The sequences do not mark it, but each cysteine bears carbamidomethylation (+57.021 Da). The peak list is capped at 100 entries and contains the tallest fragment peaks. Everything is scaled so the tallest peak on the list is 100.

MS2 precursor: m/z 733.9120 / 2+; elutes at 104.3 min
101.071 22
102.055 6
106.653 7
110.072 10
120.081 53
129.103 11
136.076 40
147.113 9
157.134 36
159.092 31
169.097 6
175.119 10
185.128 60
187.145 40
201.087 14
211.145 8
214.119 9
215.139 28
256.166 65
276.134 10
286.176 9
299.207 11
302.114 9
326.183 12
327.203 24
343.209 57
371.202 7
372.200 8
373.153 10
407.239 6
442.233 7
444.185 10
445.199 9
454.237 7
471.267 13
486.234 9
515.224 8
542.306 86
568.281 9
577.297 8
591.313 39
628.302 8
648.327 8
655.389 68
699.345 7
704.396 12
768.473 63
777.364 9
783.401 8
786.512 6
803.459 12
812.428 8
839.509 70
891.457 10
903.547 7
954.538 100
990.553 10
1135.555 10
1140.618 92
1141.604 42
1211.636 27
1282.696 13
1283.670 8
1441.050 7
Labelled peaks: 175.119 [y1]; 343.209 [y3]; 471.267 [y4]; 542.306 [y5]; 655.389 [y6]; 768.473 [y7]; 839.509 [y8]; 954.538 [y9]; 1140.618 [y10]; 1282.696 [y12]; 185.128 [b2]; 256.166 [b3]; 327.203 [b4]; 699.345 [b7]; 812.428 [b8]; 326.183 [y3-NH3]; 454.237 [y4-NH3]; 157.134 [a2]; 299.207 [a4]; 169.097 [internal PA]; 214.119 [internal AAA]; 302.114 [internal WD]; 373.153 [internal AWD]; 444.185 [internal AAWD]; 486.234 [internal WDAL]; 101.071 [imm(Q)]; 159.092 [imm(W)]
First choice: LAAAWDALIAQPAR (0.99)
Mods: none | Molecular formula: C67H107N19O18 | Calculated monoisotopic mass: 1465.8041 Da | Precursor mass error: +3.6 ppm | Bond coverage: 11 of 13 | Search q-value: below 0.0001 | Residues whose order the peaks leave open: L1-A2, P12-A13

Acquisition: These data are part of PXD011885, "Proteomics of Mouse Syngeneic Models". The sample was sourced from Mus musculus. Ten commonly used mouse syngeneic tumor models were characterised by proteomics, alongside genomics and transcriptomics, to compare them with human tumors for immuno-oncology model selection. Cells grown in vitro and tumors grown in immunocompetent strain-matched mice were split into membrane-enriched and soluble fractions. These runs are membrane fractions, one per model. Enzyme used for proteolysis: trypsin. Acquisition: HCD on Q Exactive.